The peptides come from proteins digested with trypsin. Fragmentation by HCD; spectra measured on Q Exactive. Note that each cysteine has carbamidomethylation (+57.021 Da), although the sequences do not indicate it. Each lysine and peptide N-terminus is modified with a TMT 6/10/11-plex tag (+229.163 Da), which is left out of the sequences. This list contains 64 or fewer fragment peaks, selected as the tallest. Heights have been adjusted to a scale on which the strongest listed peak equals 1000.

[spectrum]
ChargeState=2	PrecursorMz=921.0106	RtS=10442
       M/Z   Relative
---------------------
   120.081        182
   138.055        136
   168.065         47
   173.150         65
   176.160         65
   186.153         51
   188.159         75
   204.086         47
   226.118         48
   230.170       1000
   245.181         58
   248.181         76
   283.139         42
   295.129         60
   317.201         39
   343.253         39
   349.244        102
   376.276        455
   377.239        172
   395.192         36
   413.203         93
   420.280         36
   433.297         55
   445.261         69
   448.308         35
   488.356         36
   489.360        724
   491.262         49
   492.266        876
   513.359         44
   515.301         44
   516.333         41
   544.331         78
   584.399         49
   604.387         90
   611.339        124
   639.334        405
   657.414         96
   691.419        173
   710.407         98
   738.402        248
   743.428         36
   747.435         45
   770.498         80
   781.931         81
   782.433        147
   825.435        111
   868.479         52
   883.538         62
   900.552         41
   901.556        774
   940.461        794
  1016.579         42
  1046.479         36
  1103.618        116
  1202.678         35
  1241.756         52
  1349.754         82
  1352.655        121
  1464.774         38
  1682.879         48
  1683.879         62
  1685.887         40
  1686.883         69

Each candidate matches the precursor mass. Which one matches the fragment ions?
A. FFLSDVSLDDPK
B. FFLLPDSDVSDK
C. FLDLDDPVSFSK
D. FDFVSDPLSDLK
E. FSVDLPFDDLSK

Choice D, FDFVSDPLSDLK.

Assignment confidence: firm
What each peak is:
120.081 → immonium F
230.170 → cleaved tag
349.244 → a1
376.276 → y1
377.239 → b1
413.203 → internal-SDPL
489.360 → y2
492.266 → b2
604.387 → y3
611.339 → a3
639.334 → b3
691.419 → y4
710.407 → a4
738.402 → b4
825.435 → b5
883.538 → y6-H2O
901.556 → y6
940.461 → b6
1016.579 → y7
1103.618 → y8
1202.678 → y9
1349.754 → y10
1352.655 → b10
1464.774 → y11